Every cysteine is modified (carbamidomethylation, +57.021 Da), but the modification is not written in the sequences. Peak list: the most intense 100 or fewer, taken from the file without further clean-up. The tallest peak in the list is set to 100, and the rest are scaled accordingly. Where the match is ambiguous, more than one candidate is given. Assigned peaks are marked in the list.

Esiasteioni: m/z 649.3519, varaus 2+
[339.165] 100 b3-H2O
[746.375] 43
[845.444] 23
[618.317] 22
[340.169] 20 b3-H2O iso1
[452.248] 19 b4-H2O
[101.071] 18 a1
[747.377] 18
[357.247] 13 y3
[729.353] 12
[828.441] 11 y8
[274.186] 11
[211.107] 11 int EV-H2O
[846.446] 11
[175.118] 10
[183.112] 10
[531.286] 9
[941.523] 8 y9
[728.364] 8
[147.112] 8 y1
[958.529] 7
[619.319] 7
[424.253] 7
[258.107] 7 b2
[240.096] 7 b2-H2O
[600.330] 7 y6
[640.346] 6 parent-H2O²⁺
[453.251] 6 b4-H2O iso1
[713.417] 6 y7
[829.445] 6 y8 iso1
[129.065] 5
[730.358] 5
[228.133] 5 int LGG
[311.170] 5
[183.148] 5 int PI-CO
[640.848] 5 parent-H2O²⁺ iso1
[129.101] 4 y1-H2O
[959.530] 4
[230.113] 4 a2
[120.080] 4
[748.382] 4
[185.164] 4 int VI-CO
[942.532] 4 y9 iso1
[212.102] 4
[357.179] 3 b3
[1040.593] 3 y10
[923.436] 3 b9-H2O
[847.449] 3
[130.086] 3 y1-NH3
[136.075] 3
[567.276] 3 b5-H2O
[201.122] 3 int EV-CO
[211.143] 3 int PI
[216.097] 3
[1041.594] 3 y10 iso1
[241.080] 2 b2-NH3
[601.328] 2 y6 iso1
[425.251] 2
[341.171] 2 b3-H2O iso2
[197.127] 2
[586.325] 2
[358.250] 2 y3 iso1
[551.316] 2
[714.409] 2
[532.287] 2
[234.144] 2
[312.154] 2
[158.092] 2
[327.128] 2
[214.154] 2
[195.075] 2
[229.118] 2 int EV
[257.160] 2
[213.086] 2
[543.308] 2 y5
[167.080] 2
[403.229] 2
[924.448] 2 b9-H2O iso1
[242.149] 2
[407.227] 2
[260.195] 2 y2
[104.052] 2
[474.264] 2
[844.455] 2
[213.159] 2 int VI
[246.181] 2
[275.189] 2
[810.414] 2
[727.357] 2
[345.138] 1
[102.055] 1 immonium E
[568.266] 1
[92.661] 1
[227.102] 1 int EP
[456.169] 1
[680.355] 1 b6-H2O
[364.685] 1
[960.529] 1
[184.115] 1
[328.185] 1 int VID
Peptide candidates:
* QEVIDLGGEPIK	very strong
Modifications: none
Elemental formula: C57H96N14O20
Explained intensity: 53%
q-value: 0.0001
Peptide ends: one end was not made by the enzyme
Order not shown by the fragments: Q1-E2, G8-E9

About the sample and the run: The sample analysed here came from Homo sapiens. The sample: material: saliva. The digestion used trypsin. How were the spectra acquired? On Q Exactive, using HCD.